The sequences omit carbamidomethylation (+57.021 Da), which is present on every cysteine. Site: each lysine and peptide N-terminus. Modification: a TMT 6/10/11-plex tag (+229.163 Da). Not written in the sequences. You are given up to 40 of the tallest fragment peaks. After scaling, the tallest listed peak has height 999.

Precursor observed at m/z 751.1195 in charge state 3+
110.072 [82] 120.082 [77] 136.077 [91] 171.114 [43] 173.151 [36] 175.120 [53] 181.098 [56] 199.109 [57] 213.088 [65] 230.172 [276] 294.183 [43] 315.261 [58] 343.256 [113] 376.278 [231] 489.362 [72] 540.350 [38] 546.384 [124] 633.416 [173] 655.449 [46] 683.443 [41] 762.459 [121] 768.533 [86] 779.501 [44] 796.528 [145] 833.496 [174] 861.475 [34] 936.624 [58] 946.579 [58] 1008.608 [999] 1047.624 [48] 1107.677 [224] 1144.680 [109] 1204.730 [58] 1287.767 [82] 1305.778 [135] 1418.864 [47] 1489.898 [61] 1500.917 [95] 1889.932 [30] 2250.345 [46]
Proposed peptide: RSPLLPDVPTLAESGLK
Estimated confidence: secure, 99%
PTMs: only the fixed ones
Chemical formula: C96[13C]8H177N23[15N]2O29
Precursor mass error: +0.6 ppm
Share of listed intensity explained: 81%
Backbone bonds with an ion: 12 of 16
From protein: Probable extra-cytoplasmic solute receptor (H16_A2303, Q0K9C2)
Position in protein: 235-251
Organism: Cupriavidus necator
Order not shown by the fragments: R1-L4, P6-D7
Peak annotations: GL internal = 171.114; PT-H2O internal = 181.098; PT internal = 199.109; PD internal = 213.088; cleaved tag = 230.172; y1 = 376.278; y2 = 489.362; y3 = 546.384; y4 = 633.416; a4 = 655.449; b4 = 683.443; y5 = 762.459; a5 = 768.533; b5-NH3 = 779.501; b5 = 796.528; y6 = 833.496; y7 = 946.579; b7 = 1008.608; y8 = 1047.624; b8 = 1107.677; y9 = 1144.680; b9 = 1204.730; b10-H2O = 1287.767; b10 = 1305.778; b11 = 1418.864; b12 = 1489.898

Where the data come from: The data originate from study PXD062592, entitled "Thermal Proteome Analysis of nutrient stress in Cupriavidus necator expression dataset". Derived from Cupriavidus necator H16. Recorded for this sample: strain: H16; material: cells. The enzyme used for digestion was trypsin. The spectra were recorded on Q Exactive. Note that fragments of known charge are reported as if singly charged.